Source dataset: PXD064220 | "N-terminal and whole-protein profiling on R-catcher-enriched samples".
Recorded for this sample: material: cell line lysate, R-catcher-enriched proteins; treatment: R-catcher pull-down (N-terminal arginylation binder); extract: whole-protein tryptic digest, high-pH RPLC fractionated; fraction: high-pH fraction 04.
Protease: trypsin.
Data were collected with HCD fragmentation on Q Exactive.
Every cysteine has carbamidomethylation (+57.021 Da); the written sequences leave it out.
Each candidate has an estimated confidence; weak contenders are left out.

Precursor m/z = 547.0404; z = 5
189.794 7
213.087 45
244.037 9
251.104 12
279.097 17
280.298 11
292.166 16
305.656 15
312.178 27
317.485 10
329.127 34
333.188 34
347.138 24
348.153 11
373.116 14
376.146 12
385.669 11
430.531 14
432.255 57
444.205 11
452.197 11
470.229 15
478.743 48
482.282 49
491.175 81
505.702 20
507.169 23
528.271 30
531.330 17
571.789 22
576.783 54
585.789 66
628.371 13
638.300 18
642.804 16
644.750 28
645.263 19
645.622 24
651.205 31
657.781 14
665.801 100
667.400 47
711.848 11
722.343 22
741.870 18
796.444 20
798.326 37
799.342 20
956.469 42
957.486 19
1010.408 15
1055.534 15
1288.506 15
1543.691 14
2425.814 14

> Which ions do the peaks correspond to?
ion	m/z
y2	312.18
y4	482.28
y6	667.40
y7	796.44
y8	956.47
y8^2+	478.74
y9	1055.53
y9^2+	528.27
y10^2+	585.79
y11^2+	665.80
y11^3+	444.21
y12^2+	722.34
b2	292.17
b3	452.20
b5	638.30
b6	798.33
b8	1010.41
b8^2+	505.70
b10	1288.51
b10^2+	644.75
y8-17^2+	470.23
y10-18^2+	576.78
int PD	213.09
int DY-28	251.10
int DY	279.10
int CSV-18	329.13
int CSV	347.14
int CPD	373.12
int PDYD	491.18
int CSVC	507.17

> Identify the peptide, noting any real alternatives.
{"YKCSVCPDYDLCS[+27.9949]VCEGKGLHR": "good"}